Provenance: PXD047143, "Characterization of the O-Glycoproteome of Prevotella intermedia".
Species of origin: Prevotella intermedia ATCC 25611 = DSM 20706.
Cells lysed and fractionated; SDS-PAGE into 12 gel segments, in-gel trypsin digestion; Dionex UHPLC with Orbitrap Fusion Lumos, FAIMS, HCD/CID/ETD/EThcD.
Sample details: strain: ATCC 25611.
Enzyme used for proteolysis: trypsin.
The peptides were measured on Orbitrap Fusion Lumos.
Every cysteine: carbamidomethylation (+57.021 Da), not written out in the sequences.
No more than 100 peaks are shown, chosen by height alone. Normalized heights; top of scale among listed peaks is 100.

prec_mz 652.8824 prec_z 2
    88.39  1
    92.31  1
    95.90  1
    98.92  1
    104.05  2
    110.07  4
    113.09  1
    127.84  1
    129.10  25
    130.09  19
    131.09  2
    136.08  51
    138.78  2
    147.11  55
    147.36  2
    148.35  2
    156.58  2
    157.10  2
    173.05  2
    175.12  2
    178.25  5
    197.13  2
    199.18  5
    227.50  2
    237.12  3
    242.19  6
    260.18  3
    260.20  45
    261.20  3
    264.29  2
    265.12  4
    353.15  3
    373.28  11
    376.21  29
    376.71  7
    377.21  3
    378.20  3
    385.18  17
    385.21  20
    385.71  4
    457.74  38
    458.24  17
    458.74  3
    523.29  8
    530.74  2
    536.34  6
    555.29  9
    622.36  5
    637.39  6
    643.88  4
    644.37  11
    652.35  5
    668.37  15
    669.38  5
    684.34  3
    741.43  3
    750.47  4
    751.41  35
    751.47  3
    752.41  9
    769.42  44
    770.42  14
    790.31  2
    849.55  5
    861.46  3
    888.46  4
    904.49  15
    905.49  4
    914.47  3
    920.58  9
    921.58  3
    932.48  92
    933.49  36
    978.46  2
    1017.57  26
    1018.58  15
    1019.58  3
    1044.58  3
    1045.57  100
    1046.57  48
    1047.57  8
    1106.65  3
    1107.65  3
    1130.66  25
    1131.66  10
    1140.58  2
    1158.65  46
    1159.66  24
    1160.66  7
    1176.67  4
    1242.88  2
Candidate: (ac)-RADAVITYLIK
Estimated confidence: likely
Not ruled out: -
Measured neutral mass: 1303.750 Da
Fragment ions: 129.10 y1-H2O | 130.09 y1-NH3 | 131.09 y1-NH3 iso1 | 136.08 imm. Y | 147.11 y1 | 237.12 int. TY-CO | 242.19 y2-H2O | 260.20 y2 | 261.20 y2 iso1 | 265.12 int. TY | 373.28 y3 | 376.21 b7-H2O^2+ | 376.71 b7-H2O^2+ iso1 | 377.21 b7-H2O^2+ iso2 | 378.20 int. ITY | 385.18 b3 | 385.21 b7^2+ | 385.71 b7^2+ iso1 | 457.74 b8-H2O^2+ | 458.24 b8-H2O^2+ iso1 | 458.74 b8-H2O^2+ iso2 | 523.29 b9^2+ | 536.34 y4 | 555.29 b5 | 637.39 y5 | 643.88 precursor-H2O^2+ | 644.37 precursor-NH3^2+ | 668.37 b6 | 669.38 b6 iso1 | 741.43 a7 | 750.47 y6 | 751.41 b7-H2O | 751.47 y6 iso1 | 752.41 b7-H2O iso1 | 769.42 b7 | 770.42 b7 iso1 | 849.55 y7 | 904.49 a8 | 905.49 a8 iso1 | 914.47 b8-H2O | 920.58 y8 | 921.58 y8 iso1 | 932.48 b8 | 933.49 b8 iso1 | 1017.57 a9 | 1018.58 a9 iso1 | 1019.58 a9 iso2 | 1045.57 b9 | 1046.57 b9 iso1 | 1047.57 b9 iso2 | 1106.65 y10 | 1107.65 y10 iso1 | 1130.66 a10 | 1131.66 a10 iso1 | 1158.65 b10 | 1159.66 b10 iso1 | 1160.66 b10 iso2